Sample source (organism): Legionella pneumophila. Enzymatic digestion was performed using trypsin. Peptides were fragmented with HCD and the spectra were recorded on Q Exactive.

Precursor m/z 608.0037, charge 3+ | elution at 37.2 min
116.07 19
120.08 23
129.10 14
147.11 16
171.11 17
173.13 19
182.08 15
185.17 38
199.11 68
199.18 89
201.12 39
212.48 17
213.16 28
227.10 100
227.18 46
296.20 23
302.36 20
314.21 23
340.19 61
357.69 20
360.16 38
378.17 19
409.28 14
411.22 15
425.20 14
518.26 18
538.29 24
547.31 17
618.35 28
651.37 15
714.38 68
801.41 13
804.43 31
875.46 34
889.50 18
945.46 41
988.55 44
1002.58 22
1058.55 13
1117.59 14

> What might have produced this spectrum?
  LLPTPELLGSSPVNEQK, high

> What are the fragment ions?
y1-18 (129.10); y1 (147.11); a2 (199.18); b2 (227.18); internal-PEL (340.19); y6^2+ (357.69); internal-PTPE (425.20); y4 (518.26); internal-PTPEL (538.29); b6 (651.37); y6 (714.38); y7 (801.41); y9 (945.46); y10 (1058.55)

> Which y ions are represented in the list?
y1, y4, y6, y7, y9 and y10.

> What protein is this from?
DUF1189 family protein (O6C86_07985, A0AAP3MBN8), residues 154 to 170; it is shared, with other genes numbering 6.

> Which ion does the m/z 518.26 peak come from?
Peak at m/z 518.26, assigned y4: the last 4 residues (NEQK), charge 1+.

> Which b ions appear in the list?
b2 and b6.